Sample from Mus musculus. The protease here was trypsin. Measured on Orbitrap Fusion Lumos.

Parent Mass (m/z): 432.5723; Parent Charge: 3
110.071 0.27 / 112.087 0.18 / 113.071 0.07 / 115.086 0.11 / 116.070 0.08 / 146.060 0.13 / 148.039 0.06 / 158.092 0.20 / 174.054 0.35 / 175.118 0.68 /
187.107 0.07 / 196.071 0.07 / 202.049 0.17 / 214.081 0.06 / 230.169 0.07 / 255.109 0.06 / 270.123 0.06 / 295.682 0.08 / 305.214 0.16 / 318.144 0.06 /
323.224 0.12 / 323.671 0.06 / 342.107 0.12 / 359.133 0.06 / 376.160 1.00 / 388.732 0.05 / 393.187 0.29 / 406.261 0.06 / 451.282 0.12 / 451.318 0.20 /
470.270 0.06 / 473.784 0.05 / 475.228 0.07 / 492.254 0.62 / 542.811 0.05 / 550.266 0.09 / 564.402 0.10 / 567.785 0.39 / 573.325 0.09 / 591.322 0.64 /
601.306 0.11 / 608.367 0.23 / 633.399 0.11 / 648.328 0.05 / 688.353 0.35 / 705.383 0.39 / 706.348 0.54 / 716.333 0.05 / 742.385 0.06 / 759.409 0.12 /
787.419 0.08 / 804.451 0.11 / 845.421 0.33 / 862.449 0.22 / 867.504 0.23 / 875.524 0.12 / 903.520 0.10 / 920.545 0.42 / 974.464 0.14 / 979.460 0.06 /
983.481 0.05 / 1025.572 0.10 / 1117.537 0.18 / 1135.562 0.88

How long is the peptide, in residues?
Residues: 7.

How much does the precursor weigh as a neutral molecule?
1294.695 Da, the result of (m/z minus 1.00728) times 3.

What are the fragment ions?
R-NH3 immonium = 112.087, y1-NH3 = 158.092, y1 = 175.118, b2++ = 295.682, cleaved tag = 305.214, int VW[+31.9898] = 318.144, y2-NH3 = 376.160, y2 = 393.187, a1 = 406.261, int RDVV = 470.270, y3-NH3 = 475.228, y3 = 492.254, b2-NH3 = 573.325, y4 = 591.322, b3-NH3 = 688.353, b3 = 705.383, y5 = 706.348, b4-NH3 = 787.419, b4 = 804.451, y6-NH3 = 845.421, y6 = 862.449, a5 = 875.524, b5 = 903.520

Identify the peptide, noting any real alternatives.
[+304.2071]-ERDVVW[+31.9898]R
Confidence: 0.90
Not ruled out: none found

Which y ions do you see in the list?
y1, y2, y3, y4, y5 and y6.

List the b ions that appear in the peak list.
b2, b3, b4 and b5.

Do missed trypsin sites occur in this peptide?
Yes, 1: after R2.